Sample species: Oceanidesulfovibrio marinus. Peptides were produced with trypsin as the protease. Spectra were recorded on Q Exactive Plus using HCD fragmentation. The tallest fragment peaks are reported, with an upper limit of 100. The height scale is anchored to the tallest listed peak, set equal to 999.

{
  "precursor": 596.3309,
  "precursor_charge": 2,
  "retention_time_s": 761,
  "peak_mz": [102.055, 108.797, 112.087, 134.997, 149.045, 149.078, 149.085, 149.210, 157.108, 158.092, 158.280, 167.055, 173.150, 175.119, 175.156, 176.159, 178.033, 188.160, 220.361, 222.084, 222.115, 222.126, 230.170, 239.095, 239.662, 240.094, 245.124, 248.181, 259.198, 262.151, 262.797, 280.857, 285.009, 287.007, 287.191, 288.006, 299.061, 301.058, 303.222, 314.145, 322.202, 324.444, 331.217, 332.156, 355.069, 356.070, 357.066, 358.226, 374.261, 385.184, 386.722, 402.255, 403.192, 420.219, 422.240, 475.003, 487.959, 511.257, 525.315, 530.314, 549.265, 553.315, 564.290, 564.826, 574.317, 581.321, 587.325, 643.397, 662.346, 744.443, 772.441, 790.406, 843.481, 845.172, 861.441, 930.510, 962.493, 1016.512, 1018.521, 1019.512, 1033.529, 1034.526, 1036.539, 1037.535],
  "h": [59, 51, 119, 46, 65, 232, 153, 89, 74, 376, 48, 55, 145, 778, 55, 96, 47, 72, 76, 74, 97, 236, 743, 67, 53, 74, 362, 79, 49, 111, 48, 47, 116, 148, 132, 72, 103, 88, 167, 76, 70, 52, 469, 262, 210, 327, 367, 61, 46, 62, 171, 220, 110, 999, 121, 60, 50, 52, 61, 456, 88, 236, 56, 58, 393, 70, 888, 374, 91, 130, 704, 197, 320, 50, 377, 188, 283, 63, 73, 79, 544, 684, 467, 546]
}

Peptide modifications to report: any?
Yes, the peptide is modified: a TMT 6/10/11-plex tag on the N-terminus.

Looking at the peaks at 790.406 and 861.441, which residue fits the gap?
Spacing 71.035 -> alanine (A), residue mass 71.037.

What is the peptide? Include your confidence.
(+229.16)-TAQLEASSR 0.99

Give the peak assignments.
102.06  E immonium
112.09  R-NH3 immonium
157.11  y1-H2O
158.09  y1-NH3
175.12  y1
230.17  intact tag
245.12  y2-NH3
262.15  y2
303.22  a1
331.22  b1
332.16  y3-NH3
374.26  a2
402.26  b2
403.19  y4-NH3
420.22  y4
530.31  b3
549.27  y5
587.33  prec-H2O++
643.40  b4
662.35  y6
744.44  a5
772.44  b5
790.41  y7
843.48  b6
861.44  y8
930.51  b7

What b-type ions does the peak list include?
b1, b2, b3, b4, b5, b6 and b7.

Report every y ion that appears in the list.
y1, y2, y4, y5, y6, y7 and y8.

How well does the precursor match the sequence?
Referenced to the computed m/z of 596.3302, the error is +1.2 ppm.

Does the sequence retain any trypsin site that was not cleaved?
Missed cleavages: none.